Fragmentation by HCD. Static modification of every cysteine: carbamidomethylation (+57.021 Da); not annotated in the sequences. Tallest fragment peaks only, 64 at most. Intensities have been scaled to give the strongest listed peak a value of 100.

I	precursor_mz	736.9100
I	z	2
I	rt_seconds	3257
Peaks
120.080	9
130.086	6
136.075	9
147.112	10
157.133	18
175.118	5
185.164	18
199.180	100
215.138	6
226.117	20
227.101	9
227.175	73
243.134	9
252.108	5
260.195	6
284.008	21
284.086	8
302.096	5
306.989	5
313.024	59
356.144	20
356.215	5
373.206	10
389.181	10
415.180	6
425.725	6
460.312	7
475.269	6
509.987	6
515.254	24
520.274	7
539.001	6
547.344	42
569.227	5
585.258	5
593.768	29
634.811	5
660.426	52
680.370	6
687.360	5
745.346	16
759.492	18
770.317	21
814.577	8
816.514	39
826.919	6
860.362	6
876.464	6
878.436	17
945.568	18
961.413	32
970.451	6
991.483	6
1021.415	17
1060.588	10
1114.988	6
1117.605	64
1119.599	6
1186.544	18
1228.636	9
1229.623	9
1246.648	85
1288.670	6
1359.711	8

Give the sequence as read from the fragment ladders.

Precursor (2+) at m/z 736.9100: neutral mass 1471.805 Da.

The y series goes from the C-terminus, and its starting value is water plus a proton (19.018):
y1 147.112: +128.094 = K
y2 260.195: +113.083 = L/I
y4 460.312: +200.117 = perhaps L/I + S, or T + V (order unknown)
y5 547.344: +87.032 = S
y6 660.426: +113.082 = L/I
y7 759.492: +99.066 = V
y8 816.514: +57.022 = G
y9 945.568: +129.054 = perhaps E
y10 1060.588: +115.020 = D
y11 1117.605: +57.017 = G
y12 1246.648: +129.043 = E
Last y -> MH+ (whole peptide): 226.16 = perhaps L/I + L/I

Beginning at a proton (1.007), read the b ions from the N-terminus:
b2 227.175: +226.168 = perhaps L/I + L/I
b3 356.215: +129.040 = E

From these steps alone: (226.168 Da)EGD(129.054 Da)GVLS(200.117 Da)LK. L is written for L/I.

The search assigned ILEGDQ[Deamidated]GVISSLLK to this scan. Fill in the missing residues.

- IL: calculated 226.168, observed 226.168
- Q[Deamidated]: calculated 129.043, observed 129.054
- SL: calculated 200.116, observed 200.117
Peptide mass: 1471.813 Da (calculated).

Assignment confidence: 99%
Annotated peaks: {"147.112": "y1", "260.195": "y2", "460.312": "y4", "547.344": "y5", "660.426": "y6", "759.492": "y7", "816.514": "y8", "945.568": "y9", "1060.588": "y10", "1117.605": "y11", "1246.648": "y12", "680.370": "y13++", "227.175": "b2", "356.215": "b3", "130.086": "y1-NH3", "1228.636": "y12-H2O", "1229.623": "y12-NH3", "199.180": "a2", "215.138": "int LE-CO", "243.134": "int LE", "284.086": "int EGD-H2O", "302.096": "int EGD", "415.180": "int LEGD"}